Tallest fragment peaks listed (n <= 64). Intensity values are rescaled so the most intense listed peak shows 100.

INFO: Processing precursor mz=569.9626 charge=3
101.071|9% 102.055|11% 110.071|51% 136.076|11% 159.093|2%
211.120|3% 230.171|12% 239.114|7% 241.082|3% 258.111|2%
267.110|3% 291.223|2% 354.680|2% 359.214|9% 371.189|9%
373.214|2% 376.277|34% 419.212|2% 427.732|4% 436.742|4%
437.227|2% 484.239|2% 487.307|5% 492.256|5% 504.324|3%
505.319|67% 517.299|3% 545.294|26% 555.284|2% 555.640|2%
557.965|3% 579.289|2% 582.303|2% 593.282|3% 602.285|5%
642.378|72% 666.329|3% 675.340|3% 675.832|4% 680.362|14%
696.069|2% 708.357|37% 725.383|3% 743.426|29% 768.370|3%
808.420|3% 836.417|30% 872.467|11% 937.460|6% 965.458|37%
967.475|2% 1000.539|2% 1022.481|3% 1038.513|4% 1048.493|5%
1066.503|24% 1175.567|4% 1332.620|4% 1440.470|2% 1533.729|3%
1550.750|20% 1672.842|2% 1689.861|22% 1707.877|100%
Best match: (tmt)-EWYQETHEK(tmt) (prob. 99%)
Modified residues: a TMT 6/10/11-plex tag on the N-terminus and a TMT 6/10/11-plex tag on K9
Formula: C72[13C]8H116N16[15N]2O23
Calculated mass: 1706.8670 Da
Intensity explained: 86%
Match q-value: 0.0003
Source protein: Microtubule-associated protein 1B (Map1b, P14873)
Residues: 2427-2435
Species: Mus musculus
Observed mass: 1706.866 Da
Peaks accounted for: 376.277: y1 | 505.319: y2 | 642.378: y3 | 743.426: y4 | 872.467: y5 | 436.742: y5 2+ | 582.303: y7 2+ | 675.340: y8 2+ | 359.214: b1 | 545.294: b2 | 708.357: b3 | 836.417: b4 | 965.458: b5 | 1066.503: b6 | 602.285: b7 2+ | 1332.620: b8 | 487.307: y2-H2O | 427.732: y5-H2O 2+ | 492.256: y6-NH3 2+ | 666.329: y8-H2O 2+ | 1048.493: b6-H2O | 593.282: b7-H2O 2+ | 517.299: a2 | 680.362: a3 | 808.420: a4 | 937.460: a5 | 1038.513: a6 | 1707.877: precursor | 211.120: internal TH-CO | 239.114: internal TH | 258.111: internal QE | 267.110: internal HE | 101.071: imm(Q) | 102.055: imm(E) | 110.071: imm(H) | 136.076: imm(Y) | 159.093: imm(W) | 230.171: whole tag

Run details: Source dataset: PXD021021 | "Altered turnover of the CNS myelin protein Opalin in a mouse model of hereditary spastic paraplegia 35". Material from Mus musculus was analysed. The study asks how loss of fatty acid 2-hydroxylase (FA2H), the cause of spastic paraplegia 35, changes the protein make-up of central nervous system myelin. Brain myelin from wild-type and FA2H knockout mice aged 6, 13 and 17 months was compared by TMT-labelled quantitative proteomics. Recorded for this sample: material: brain myelin; mixed conditions: wild type and FA2H knockout at 6, 13 and 17 months. Digestion: trypsin. Spectra from LTQ Orbitrap Velos. These are deconvoluted peaks, so an ion of higher charge, the precursor included, can appear at its 1+ m/z.